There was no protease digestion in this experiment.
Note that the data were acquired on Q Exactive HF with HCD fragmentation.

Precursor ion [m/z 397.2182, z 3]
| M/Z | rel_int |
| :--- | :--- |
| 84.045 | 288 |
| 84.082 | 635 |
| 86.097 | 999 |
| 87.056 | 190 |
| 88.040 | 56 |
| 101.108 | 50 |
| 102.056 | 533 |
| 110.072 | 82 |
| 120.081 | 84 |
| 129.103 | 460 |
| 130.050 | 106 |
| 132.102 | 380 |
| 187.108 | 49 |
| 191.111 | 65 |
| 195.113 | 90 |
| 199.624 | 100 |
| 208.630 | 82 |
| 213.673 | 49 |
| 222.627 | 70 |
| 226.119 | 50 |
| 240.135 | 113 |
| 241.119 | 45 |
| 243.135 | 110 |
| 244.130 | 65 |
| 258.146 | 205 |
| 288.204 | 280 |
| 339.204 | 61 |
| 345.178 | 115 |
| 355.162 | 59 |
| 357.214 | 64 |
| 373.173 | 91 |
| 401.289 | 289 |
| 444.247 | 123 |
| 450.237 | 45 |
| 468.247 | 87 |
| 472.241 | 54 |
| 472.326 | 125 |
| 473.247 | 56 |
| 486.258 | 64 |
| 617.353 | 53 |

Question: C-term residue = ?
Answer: L/I = leucine or isoleucine.

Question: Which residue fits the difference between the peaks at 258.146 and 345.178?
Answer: A gap of 87.032 fits serine (S), residue mass 87.032.

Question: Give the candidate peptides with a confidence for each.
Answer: KESVEDKLEL [99%]

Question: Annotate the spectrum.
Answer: 84.045 [imm. E-18] | 84.082 [imm. K-17] | 86.097 [imm. L/I] | 88.040 [imm. D] | 101.108 [a1] | 102.056 [imm. E] | 132.102 [y1] | 222.627 [b4^2] | 240.135 [b2-18] | 241.119 [b2-17] | 243.135 [y2-18] | 258.146 [b2] | 345.178 [b3] | 355.162 [internal-EDK-18] | 357.214 [internal-DKL] | 373.173 [internal-EDK] | 444.247 [b4] | 472.241 [internal-VEDK] | 486.258 [internal-EDKL] | 617.353 [y5]

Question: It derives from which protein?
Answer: THO complex subunit 7 (THOC7, Q6I9Y2), residues 153 to 162.